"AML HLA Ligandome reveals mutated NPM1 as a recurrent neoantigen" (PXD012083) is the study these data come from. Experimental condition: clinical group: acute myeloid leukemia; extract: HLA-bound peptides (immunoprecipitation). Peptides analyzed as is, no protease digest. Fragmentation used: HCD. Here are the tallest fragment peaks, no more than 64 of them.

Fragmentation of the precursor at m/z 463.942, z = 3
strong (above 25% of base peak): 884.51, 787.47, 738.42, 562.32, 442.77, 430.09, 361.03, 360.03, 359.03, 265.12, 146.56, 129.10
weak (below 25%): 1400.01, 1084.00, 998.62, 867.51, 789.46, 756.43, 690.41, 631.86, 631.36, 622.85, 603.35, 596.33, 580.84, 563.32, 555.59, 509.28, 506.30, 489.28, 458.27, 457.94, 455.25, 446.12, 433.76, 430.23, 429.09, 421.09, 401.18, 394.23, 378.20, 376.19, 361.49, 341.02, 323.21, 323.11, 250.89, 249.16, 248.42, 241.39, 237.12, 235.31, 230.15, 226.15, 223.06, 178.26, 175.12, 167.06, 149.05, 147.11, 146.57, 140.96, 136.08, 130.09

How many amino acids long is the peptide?
Residues: 12.

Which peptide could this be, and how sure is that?
KTYIPPKGETKK
Match confidence: 0.99

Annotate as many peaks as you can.
129.10: y1-H2O; 130.09: y1-NH3; 136.08: Y immonium; 147.11: y1; 230.15: b2; 323.21: internal PPK; 376.19: b3-NH3; 378.20: internal TYI; 394.23: y7^2; 433.76: y8-H2O^2; 442.77: y8^2; 457.94: parent-H2O^3; 458.27: parent-NH3^3; 489.28: b4-NH3; 506.30: b4; 562.32: y5; 580.84: y10^2; 603.35: b5; 622.85: y11-NH3^2; 631.36: y11^2; 631.86: y11^2 M+1; 690.41: y6; 787.47: y7; 867.51: b8-H2O; 884.51: y8

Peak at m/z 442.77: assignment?
Identity of m/z 442.77: y8^2 - the last 8 residues (PPKGETKK), charge 2+.

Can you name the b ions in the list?
b2, b4 and b5.